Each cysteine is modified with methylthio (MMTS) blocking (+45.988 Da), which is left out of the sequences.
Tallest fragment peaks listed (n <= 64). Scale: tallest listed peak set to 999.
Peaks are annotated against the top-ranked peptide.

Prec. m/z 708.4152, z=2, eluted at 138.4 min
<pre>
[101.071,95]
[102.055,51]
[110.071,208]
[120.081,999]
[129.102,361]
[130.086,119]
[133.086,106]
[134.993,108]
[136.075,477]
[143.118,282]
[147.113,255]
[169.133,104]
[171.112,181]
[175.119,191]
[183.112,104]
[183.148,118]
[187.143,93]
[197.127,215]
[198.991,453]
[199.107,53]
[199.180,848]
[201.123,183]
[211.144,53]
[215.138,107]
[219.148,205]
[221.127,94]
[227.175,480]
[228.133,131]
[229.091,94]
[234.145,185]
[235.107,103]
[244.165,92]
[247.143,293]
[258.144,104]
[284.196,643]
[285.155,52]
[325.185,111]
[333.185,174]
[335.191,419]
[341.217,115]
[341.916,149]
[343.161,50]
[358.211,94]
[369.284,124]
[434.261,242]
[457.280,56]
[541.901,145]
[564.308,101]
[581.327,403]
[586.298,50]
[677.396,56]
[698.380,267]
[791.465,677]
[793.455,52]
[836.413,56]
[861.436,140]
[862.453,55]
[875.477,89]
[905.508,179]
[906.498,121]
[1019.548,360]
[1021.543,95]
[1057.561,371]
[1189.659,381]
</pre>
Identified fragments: 147.11 [y1 +K]; 234.15 [y2 +S]; 335.19 [y3 +T]; 434.26 [y4 +V]; 581.33 [y5 +F]; 791.47 [y7 +PI]; 905.51 [y8 +N]; 1019.55 [y9 +N]; 1189.66 [y11 +GI]; 227.18 [b2 +LL]; 284.20 [b3 +G]; 129.10 [y1-H2O]; 130.09 [y1-NH3]; 199.18 [a2]; 143.12 [int LG-CO]; 171.11 [int LG]; 183.11 [int VT-H2O]; 183.15 [int PI-CO]; 201.12 [int VT]; 211.14 [int PI]; 219.15 [int FV-CO]; 228.13 [int IN]; 229.09 [int NN]; 247.14 [int FV]; 285.16 [int GIN]; 325.19 [int NPI]; 358.21 [int PIF]; 457.28 [int PIFV]; 120.08 [F immonium]
Putative IDs: {"LLGINNPIFVTSK": "confident"}
Modified residues: none; Share of listed intensity explained: 64%; Backbone bonds with an ion: 10 of 12; Protein: Serine/threonine-protein kinase PRR1 (PRR1, P28708); Precursor neutral mass: 1414.816 Da; Order not shown by the fragments: P7-I8

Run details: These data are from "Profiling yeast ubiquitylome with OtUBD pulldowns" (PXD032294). The sample originates from Saccharomyces cerevisiae. Enzymatic digestion was performed using trypsin. Measured on Q Exactive.